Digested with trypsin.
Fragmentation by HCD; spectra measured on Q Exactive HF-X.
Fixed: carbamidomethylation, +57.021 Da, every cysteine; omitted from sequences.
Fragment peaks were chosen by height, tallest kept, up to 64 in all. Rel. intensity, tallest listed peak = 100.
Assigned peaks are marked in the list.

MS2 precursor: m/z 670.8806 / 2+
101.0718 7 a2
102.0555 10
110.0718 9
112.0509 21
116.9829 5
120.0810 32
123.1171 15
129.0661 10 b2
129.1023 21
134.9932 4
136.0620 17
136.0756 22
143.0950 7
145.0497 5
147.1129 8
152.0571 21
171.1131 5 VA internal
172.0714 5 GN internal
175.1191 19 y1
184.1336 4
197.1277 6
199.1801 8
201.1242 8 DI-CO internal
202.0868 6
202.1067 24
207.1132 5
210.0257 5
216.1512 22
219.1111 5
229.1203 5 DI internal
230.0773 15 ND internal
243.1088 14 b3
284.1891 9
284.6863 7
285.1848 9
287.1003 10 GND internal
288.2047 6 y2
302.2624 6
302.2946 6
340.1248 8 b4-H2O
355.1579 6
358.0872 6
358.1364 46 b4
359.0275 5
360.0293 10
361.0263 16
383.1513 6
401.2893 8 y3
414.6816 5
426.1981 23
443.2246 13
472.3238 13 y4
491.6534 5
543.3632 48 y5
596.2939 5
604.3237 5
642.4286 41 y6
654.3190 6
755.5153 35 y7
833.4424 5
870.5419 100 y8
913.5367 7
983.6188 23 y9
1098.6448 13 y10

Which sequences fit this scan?
AGNDIDLVAALLR
Estimated probability: 99%

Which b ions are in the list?
b2, b3 and b4.

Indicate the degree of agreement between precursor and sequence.
Compared with the calculated m/z (670.8803), the error amounts to +0.5 ppm.

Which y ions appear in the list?
y1, y2, y3, y4, y5, y6, y7, y8, y9 and y10.

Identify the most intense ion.
m/z 870.5419 corresponds to y8, i.e. the last 8 residues (DLVAALLR), charge 1+.